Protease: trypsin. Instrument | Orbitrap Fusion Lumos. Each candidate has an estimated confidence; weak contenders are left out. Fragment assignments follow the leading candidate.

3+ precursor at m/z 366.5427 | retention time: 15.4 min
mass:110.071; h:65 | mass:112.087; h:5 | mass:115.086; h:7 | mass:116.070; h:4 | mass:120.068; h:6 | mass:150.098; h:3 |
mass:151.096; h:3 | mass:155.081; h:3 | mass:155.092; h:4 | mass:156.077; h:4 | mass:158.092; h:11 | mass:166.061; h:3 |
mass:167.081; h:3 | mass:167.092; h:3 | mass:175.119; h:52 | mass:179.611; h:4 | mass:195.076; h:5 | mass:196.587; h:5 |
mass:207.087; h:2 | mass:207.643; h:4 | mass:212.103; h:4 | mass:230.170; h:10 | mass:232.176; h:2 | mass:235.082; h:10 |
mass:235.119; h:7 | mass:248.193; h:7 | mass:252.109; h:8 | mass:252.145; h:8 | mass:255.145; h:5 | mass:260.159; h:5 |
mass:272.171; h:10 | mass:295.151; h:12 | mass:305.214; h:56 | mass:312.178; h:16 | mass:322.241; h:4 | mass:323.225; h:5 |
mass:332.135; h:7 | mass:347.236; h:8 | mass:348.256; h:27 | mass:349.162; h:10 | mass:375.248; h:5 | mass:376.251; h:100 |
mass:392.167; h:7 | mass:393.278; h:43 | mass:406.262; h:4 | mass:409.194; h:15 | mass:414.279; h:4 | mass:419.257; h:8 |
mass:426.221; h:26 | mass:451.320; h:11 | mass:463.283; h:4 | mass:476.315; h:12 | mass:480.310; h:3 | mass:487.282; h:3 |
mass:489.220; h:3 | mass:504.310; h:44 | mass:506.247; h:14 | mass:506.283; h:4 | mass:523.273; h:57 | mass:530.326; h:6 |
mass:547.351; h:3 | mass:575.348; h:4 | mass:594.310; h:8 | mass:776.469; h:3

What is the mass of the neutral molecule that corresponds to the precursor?
From (m/z − 1.00728) × 3 we get 1096.606 Da.

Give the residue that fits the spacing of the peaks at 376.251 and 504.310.
Delta = 128.059; match: glutamine (Q) (residue mass 128.059).

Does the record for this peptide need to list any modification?
Yes, the peptide bears a TMTpro tag on the N-terminus.

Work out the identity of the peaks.
175.119 is y1+, 312.178 is y2+, 426.221 is y3+, 523.273 is y4+, 594.310 is y5+, 376.251 is b1+, 504.310 is b2+, 575.348 is b3+, 158.092 is y1-NH3+, 295.151 is y2-NH3+, 409.194 is y3-NH3+, 506.247 is y4-NH3+, 487.282 is b2-NH3+, 348.256 is a1+, 476.315 is a2+, 547.351 is a3+, 212.103 is internal PN, 252.109 is internal NH, 349.162 is internal PNH, 110.071 is immonium H, 112.087 is immonium R-NH3, 305.214 is whole tag

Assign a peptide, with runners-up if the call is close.
(tmtpro)-AQAPNHR (0.99)

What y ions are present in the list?
y1, y2, y3, y4 and y5.

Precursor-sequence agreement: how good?
Theory gives m/z 366.5427; the error is then 0.0 ppm.